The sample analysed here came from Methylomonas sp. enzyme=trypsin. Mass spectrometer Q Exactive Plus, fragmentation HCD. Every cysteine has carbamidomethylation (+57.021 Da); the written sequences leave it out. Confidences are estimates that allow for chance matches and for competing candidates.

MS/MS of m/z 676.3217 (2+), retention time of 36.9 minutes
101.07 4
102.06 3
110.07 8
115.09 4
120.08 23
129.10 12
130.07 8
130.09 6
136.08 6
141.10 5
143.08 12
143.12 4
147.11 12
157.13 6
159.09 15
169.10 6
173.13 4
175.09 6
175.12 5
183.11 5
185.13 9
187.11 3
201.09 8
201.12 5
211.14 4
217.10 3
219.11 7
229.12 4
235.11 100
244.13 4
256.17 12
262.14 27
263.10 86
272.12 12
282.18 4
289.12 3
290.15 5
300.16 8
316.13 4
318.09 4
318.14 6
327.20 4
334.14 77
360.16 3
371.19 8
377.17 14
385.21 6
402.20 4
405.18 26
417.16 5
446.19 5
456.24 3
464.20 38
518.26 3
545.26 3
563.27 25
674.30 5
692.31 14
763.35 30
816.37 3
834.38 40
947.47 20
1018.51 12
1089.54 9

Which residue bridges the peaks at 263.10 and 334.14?
Subtraction gives 71.04, which matches the residue mass of alanine (A) (71.04).

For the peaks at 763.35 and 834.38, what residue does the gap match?
That is a gap of 71.03, so it matches alanine (A) (residue mass 71.04).

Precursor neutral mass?
Using (m/z − 1.00728) × 2, the mass is 1350.629 Da.

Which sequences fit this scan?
{"DFAALAAEVSDDK": "99%"}

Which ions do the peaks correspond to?
102.06 immonium E, 115.09 internal AA-CO, 120.08 immonium F, 129.10 y1-H2O, 130.09 y1-NH3, 143.08 internal AA, 147.11 y1, 157.13 internal AL-CO, 169.10 internal VS-H2O, 185.13 internal AL, 187.11 internal VS, 201.09 internal AE, 201.12 internal EV-CO, 219.11 internal FA, 229.12 internal EV, 235.11 a2, 244.13 y2-H2O, 256.17 internal AAL, 262.14 y2, 263.10 b2, 272.12 internal AAE, 290.15 internal FAA, 300.16 internal AEV, 316.13 b3-H2O, 318.09 internal SDD, 327.20 internal AALA, 334.14 b3, 371.19 internal AAEV, 377.17 y3, 385.21 internal LAAE, 405.18 b4, 417.16 internal VSDD, 446.19 y4-H2O, 464.20 y4, 518.26 b5, 545.26 y5-H2O, 563.27 y5, 674.30 y6-H2O, 692.31 y6, 763.35 y7, 816.37 y8-H2O, 834.38 y8, 947.47 y9, 1018.51 y10, 1089.54 y11

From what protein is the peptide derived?
Periplasmic chaperone PpiD (EDE11_105103, A0ABY2CSN5, Methylomonas methanica), residues 292 to 304 (shared; other genes: 3).

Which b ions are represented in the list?
b2, b3, b4 and b5.